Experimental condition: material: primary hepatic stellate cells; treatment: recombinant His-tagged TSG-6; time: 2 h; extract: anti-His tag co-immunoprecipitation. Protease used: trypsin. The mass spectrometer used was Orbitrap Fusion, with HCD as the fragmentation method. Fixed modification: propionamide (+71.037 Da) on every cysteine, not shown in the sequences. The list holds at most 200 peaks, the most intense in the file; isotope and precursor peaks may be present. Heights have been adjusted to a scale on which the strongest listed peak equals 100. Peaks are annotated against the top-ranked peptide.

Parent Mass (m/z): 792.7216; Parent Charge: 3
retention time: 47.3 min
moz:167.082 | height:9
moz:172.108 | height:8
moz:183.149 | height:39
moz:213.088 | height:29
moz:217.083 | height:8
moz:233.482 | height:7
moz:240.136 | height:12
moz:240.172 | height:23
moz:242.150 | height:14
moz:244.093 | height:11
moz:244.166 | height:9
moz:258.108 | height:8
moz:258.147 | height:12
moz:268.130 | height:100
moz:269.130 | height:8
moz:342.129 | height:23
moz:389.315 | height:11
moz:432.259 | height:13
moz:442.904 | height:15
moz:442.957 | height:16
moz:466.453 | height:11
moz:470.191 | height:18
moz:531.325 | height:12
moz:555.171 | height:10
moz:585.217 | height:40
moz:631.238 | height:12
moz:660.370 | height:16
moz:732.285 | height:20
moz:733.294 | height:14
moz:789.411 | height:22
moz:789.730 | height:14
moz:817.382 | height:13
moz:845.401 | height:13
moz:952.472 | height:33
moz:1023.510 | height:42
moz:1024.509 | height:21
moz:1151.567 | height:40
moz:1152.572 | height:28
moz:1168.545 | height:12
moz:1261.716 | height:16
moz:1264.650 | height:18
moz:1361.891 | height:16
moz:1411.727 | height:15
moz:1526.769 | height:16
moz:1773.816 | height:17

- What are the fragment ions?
  432.259 -> y3 +REK, 531.325 -> y4 +V, 660.370 -> y5 +E, 789.411 -> y6 +E, 952.472 -> y7 +Y, 1023.510 -> y8 +A, 1151.567 -> y9 +Q, 1264.650 -> y10 +I, 1411.727 -> y11 +F, 1526.769 -> y12 +D, 268.130 -> b3 +[Acetyl]-AGP, 258.147 -> y2-H2O, 240.136 -> a3, 213.088 -> int PD, 242.150 -> int IQ, 244.093 -> int QD, 258.108 -> int EQ, 342.129 -> int PDE, 470.191 -> int PDEQ, 585.217 -> int PDEQD, 732.285 -> int PDEQDF, 269.130 -> b3 isotope, 733.294 -> int PDEQDF isotope, 1024.509 -> y8 isotope, 1152.572 -> y9 isotope

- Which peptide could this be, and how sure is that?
  * [Acetyl]-AGPLPDEQDFIQAYEEVREK (very high)

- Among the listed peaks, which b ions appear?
  b3.

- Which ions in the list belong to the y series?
  y3, y4, y5, y6, y7, y8, y9, y10, y11 and y12.